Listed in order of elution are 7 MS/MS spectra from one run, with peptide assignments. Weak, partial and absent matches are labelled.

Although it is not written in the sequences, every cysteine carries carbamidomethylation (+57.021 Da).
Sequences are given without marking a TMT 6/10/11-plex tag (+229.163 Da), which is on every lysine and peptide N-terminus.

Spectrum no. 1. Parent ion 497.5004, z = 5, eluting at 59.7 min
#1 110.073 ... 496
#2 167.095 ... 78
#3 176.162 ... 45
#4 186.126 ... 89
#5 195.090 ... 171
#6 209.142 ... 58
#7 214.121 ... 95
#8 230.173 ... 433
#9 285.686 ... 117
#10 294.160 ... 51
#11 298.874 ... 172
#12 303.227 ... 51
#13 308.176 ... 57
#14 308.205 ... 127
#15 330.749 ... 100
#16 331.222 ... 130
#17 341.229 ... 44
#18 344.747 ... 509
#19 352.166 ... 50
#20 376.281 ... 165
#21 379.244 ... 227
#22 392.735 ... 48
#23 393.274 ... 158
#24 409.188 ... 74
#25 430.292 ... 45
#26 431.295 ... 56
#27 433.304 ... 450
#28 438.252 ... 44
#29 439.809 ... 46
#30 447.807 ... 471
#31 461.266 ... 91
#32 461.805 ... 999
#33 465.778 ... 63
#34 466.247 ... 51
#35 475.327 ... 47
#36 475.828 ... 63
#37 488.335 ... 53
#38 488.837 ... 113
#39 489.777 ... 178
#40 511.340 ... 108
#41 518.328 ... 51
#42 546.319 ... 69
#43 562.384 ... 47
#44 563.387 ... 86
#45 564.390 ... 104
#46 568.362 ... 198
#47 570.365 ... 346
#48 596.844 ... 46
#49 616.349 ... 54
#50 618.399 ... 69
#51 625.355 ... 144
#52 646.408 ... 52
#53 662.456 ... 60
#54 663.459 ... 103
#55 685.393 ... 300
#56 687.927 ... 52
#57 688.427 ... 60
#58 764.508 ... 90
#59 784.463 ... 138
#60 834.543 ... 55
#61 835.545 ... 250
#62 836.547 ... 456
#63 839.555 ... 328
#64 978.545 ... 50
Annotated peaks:
| m/z | ion |
|---|---|
| 110.073 | Imm-H |
| 167.095 | internal GH-CO |
| 186.126 | internal VN-CO |
| 195.090 | internal GH |
| 214.121 | internal VN |
| 230.173 | cleaved tag |
| 285.686 | y3 2+ |
| 294.160 | internal GHV |
| 303.227 | a1 |
| 308.176 | internal IGH |
| 308.205 | b4 3+ |
| 331.222 | b1 |
| 341.229 | b5 3+ |
| 344.747 | b2 2+ |
| 352.166 | internal HVD |
| 376.281 | y1 |
| 379.244 | b6 3+ |
| 392.735 | y5 2+ |
| 393.274 | b3 2+ |
| 409.188 | internal GHVD |
| 433.304 | y2 |
| 461.266 | y6 2+ |
| 461.805 | b4 2+ |
| 489.777 | y7 2+ |
| 511.340 | b5 2+ |
| 546.319 | y8 2+ |
| 568.362 | b6 2+ |
| 570.365 | y3 |
| 596.844 | y9 2+ |
| 616.349 | y10-H2O 2+ |
| 625.355 | y10 2+ |
| 646.408 | b8 2+ |
| 685.393 | y4 |
| 687.927 | b9-H2O 2+ |
| 688.427 | b9-H2O 2+ M+1 |
| 784.463 | y5 |
| 978.545 | y7 |
Likeliest peptide: TKPHVNVGTIGHVDHGK
Assignment confidence: confident
Source protein: Elongation factor Tu (tuf, B8G1W4)
Precursor neutral mass: 2482.466 Da

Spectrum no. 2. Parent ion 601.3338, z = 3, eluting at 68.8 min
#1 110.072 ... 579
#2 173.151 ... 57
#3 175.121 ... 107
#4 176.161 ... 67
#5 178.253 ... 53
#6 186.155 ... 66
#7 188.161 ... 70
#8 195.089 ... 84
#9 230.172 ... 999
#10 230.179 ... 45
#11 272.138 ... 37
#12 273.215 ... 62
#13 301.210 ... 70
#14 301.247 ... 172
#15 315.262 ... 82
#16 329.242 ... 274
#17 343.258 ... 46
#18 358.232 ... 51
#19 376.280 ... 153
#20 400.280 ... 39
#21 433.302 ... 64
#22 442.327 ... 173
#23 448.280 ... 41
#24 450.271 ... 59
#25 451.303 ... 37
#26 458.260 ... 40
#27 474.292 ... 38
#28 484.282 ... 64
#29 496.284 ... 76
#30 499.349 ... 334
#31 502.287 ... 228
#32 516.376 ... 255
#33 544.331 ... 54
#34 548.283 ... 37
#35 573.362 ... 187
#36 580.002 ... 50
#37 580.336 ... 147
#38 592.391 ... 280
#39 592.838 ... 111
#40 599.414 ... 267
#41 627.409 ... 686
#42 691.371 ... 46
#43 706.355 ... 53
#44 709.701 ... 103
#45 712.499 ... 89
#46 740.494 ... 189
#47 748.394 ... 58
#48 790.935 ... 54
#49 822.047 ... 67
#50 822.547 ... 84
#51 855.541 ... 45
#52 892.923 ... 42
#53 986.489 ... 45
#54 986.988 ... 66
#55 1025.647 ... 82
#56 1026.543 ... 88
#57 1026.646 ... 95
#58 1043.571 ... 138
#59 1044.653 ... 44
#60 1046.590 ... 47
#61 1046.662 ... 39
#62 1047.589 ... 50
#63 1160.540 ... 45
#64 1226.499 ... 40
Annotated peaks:
| m/z | ion |
|---|---|
| 230.172 | cleaved tag |
| 376.280 | y1 |
| 691.371 | b4 |
| 748.394 | b5 |
Likeliest peptide: TVCTGVEM(+15.99)FRK
Assignment confidence: probable
Source protein: Elongation factor Tu (tuf, B8G1W4)
Precursor neutral mass: 1800.980 Da

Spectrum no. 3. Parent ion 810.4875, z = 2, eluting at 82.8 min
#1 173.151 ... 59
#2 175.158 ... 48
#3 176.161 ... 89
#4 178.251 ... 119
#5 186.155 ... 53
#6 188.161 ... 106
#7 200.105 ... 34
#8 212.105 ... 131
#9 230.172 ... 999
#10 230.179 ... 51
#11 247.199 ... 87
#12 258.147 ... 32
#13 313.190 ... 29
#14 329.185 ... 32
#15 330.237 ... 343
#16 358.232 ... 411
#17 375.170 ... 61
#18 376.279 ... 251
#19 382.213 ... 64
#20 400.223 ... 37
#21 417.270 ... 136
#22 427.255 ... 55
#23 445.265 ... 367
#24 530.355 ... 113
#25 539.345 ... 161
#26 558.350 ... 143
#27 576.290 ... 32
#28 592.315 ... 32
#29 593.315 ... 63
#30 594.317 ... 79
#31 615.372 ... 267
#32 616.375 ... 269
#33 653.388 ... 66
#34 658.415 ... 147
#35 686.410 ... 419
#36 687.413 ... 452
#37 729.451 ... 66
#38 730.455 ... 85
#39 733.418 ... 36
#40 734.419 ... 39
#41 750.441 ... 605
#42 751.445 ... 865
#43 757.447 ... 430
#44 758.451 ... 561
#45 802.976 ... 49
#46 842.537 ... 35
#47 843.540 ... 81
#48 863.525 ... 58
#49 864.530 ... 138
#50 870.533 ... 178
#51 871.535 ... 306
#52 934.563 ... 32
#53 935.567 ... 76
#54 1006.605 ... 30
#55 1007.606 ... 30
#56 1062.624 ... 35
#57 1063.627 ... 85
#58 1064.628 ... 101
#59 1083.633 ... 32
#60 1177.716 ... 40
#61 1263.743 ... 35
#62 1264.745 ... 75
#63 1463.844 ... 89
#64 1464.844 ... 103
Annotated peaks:
| m/z | ion |
|---|---|
| 200.105 | internal GAA |
| 212.105 | internal PN |
| 230.172 | cleaved tag |
| 258.147 | internal SLG |
| 313.190 | internal LGAA |
| 329.185 | internal SLGA |
| 330.237 | a1 |
| 358.232 | b1 |
| 375.170 | internal PNY |
| 376.279 | y1 |
| 417.270 | a2 |
| 427.255 | b2-H2O |
| 445.265 | b2 |
| 530.355 | a3 |
| 539.345 | y2 |
| 558.350 | b3 |
| 615.372 | b4 |
| 653.388 | y3 |
| 658.415 | a5 |
| 686.410 | b5 |
| 729.451 | a6 |
| 733.418 | y4-NH3 |
| 750.441 | y4 |
| 757.447 | b6 |
| 842.537 | a7 |
| 863.525 | y5 |
| 870.533 | b7 |
| 934.563 | y6 |
| 1062.624 | y8 |
| 1063.627 | b9-H2O |
| 1064.628 | b9-H2O M+1 |
Likeliest peptide: QSLGAALPNYK
Assignment confidence: confident
Source protein: PilT protein domain protein (Dhaf_0393, B8G1T7)
Precursor neutral mass: 1618.960 Da

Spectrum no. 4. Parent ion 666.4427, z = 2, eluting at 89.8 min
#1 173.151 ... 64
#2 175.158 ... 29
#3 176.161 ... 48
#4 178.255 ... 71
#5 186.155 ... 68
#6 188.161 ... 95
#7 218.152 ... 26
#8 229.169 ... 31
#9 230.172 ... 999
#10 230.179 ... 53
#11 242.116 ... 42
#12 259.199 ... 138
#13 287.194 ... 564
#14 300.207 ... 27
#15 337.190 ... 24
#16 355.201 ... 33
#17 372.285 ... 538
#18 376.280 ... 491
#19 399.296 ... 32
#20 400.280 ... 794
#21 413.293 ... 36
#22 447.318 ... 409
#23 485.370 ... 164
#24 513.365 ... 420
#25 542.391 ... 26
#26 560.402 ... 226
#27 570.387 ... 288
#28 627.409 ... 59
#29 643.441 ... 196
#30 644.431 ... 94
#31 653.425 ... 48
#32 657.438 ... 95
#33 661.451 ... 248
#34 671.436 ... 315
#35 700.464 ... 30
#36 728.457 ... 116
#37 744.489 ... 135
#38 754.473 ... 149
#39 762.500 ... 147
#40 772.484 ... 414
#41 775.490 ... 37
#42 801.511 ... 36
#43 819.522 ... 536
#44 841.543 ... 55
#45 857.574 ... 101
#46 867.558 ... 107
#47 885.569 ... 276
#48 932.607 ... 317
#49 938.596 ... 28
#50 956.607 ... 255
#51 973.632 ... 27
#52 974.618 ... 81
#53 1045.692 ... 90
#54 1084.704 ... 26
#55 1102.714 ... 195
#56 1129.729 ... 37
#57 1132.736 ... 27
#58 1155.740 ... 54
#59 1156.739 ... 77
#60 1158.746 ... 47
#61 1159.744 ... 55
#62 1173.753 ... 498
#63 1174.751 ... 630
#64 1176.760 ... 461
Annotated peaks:
| m/z | ion |
|---|---|
| 230.172 | cleaved tag |
| 259.199 | a1 |
| 287.194 | b1 |
| 372.285 | a2 |
| 376.280 | y1 |
| 400.280 | b2 |
| 485.370 | a3 |
| 513.365 | b3 |
| 542.391 | a4 |
| 570.387 | b4 |
| 657.438 | parent-H2O 2+ |
| 744.489 | y5-H2O |
| 762.500 | y5 |
| 801.511 | y6-H2O |
| 819.522 | y6 |
| 932.607 | y7 |
| 938.596 | b8-H2O |
| 956.607 | b8 |
| 1045.692 | y8 |
Likeliest peptide: GIIGSSIVK
Assignment confidence: unlikely
Precursor neutral mass: 1330.871 Da

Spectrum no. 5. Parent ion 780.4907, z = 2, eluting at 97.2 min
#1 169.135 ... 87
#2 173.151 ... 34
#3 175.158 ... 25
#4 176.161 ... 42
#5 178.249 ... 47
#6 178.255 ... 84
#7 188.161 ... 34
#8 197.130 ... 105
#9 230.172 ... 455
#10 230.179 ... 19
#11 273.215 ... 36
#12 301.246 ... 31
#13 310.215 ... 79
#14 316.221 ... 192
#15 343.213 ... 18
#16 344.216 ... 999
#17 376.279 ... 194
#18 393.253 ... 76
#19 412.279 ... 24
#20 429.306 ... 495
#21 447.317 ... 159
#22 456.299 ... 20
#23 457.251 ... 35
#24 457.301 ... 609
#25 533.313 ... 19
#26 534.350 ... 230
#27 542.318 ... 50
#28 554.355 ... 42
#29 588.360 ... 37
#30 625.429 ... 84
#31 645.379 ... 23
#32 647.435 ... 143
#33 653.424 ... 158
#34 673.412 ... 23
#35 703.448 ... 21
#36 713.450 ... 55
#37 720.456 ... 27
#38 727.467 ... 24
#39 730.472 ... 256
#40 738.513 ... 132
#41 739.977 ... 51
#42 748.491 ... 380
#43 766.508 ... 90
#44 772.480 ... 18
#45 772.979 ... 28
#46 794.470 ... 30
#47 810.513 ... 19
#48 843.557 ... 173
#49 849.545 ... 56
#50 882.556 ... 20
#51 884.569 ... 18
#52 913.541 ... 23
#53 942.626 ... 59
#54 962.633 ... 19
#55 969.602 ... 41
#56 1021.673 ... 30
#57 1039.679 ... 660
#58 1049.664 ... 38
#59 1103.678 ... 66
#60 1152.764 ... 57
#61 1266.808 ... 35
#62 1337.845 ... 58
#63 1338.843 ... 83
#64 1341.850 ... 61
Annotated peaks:
| m/z | ion |
|---|---|
| 169.135 | internal PV-CO |
| 197.130 | internal PV |
| 230.172 | cleaved tag |
| 310.215 | internal IPV |
| 316.221 | a1 |
| 344.216 | b1 |
| 376.279 | y1 |
| 429.306 | a2 |
| 447.317 | y2 |
| 457.251 | internal PVIM(+15.99) |
| 457.301 | b2 |
| 534.350 | y3 |
| 554.355 | b3 |
| 625.429 | a4 |
| 647.435 | y4 |
| 653.424 | b4 |
| 730.472 | y5-CH4SO |
| 738.513 | a5 |
| 748.491 | parent-CH4SO 2+ |
| 766.508 | b5 |
| 794.470 | y5 |
| 843.557 | y6-CH4SO |
| 849.545 | b6-CH4SO |
| 913.541 | b6 |
| 942.626 | y7-CH4SO |
| 962.633 | b7-CH4SO |
| 1039.679 | y8-CH4SO |
| 1049.664 | b8-CH4SO |
| 1103.678 | y8 |
| 1152.764 | y9-CH4SO |
Likeliest peptide: NIPVIM(+15.99)LSAK
Assignment confidence: confident
Source protein: Stage 0 sporulation protein A homolog (Dhaf_2940, B8FYP0)
Precursor neutral mass: 1558.967 Da

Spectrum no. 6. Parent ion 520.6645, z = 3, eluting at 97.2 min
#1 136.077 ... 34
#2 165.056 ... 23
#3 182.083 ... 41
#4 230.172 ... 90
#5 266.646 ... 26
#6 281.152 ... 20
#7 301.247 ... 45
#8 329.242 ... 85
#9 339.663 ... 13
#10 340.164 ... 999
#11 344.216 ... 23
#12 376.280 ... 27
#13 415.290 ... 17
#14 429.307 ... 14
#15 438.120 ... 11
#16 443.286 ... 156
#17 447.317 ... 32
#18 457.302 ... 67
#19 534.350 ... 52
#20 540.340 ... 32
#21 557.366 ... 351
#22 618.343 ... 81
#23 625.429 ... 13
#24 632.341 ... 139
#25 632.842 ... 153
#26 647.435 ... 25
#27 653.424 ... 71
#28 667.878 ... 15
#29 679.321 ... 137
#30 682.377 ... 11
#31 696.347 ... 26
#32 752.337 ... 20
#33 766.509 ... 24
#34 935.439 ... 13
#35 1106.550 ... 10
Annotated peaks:
| m/z | ion |
|---|---|
| 230.172 | cleaved tag |
| 344.216 | b1 |
| 376.280 | y1 |
| 429.307 | a2 |
| 447.317 | y2 |
| 457.302 | b2 |
| 534.350 | y3 |
| 625.429 | a4 |
| 647.435 | y4 |
| 653.424 | b4 |
| 766.509 | b5 |
Likeliest peptide: NIPVIM(+15.99)LSAK
Assignment confidence: probable
Source protein: Stage 0 sporulation protein A homolog (Dhaf_2940, B8FYP0)
Precursor neutral mass: 1558.972 Da

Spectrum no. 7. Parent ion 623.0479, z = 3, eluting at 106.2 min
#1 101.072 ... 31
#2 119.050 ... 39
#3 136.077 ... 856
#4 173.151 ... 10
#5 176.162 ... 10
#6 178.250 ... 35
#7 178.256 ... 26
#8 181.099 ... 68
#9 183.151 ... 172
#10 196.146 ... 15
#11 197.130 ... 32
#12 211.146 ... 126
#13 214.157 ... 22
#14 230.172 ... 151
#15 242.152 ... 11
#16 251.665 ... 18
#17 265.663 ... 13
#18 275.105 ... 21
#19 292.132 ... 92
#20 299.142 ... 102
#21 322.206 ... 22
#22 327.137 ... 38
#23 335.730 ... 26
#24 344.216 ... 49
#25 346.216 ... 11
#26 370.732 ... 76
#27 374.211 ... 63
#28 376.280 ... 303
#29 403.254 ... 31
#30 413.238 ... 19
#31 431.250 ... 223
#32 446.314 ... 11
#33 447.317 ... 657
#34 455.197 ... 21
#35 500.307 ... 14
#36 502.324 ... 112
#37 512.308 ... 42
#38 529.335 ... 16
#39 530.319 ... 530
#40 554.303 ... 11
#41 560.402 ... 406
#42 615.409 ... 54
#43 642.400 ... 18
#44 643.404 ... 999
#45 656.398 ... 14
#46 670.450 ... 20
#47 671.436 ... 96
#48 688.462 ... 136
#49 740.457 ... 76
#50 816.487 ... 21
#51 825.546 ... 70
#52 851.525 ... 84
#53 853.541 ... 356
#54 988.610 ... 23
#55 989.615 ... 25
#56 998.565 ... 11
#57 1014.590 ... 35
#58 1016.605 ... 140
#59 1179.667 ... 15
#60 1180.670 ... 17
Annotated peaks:
| m/z | ion |
|---|---|
| 101.072 | Imm-Q |
| 136.077 | Imm-Y |
| 183.151 | internal IP-CO |
| 211.146 | internal IP |
| 214.157 | internal QL-CO |
| 230.172 | cleaved tag |
| 242.152 | internal QL |
| 292.132 | internal YQ |
| 299.142 | internal YY-CO |
| 327.137 | internal YY |
| 344.216 | b1 |
| 374.211 | internal PIY |
| 376.280 | y1 |
| 403.254 | a2 |
| 413.238 | b2-H2O |
| 431.250 | b2 |
| 447.317 | y2 |
| 455.197 | internal YYQ |
| 502.324 | a3 |
| 512.308 | b3-H2O |
| 530.319 | b3 |
| 560.402 | y3 |
| 615.409 | a4 |
| 643.404 | b4 |
| 670.450 | y4-H2O |
| 671.436 | y4-NH3 |
| 688.462 | y4 |
| 740.457 | b5 |
| 825.546 | a6 |
| 851.525 | y5 |
| 853.541 | b6 |
| 988.610 | a7 |
| 989.615 | a7 M+1 |
| 1014.590 | y6 |
| 1016.605 | b7 |
| 1179.667 | b8 |
| 1180.670 | b8 M+1 |
Likeliest peptide: NSVIPIYYQLAK
Assignment confidence: confident
Source protein: Transcriptional regulator, GntR family (Dhaf_2930, B8FYN0)
Precursor neutral mass: 1866.122 Da

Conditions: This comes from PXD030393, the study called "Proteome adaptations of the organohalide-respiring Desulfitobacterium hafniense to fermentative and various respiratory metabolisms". The sample was taken from Desulfitobacterium hafniense DCB-2. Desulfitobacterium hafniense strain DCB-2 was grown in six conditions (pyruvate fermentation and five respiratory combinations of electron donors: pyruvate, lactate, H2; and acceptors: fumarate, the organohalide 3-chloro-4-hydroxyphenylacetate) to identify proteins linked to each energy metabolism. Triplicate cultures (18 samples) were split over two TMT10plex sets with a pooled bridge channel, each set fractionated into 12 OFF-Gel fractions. Recorded for this sample: strain: DCB-2; material: cells; extract: OFF-Gel peptide fraction; fraction: 12. The enzyme used for digestion was trypsin. Fragmentation: HCD; instrument: Orbitrap Fusion Lumos.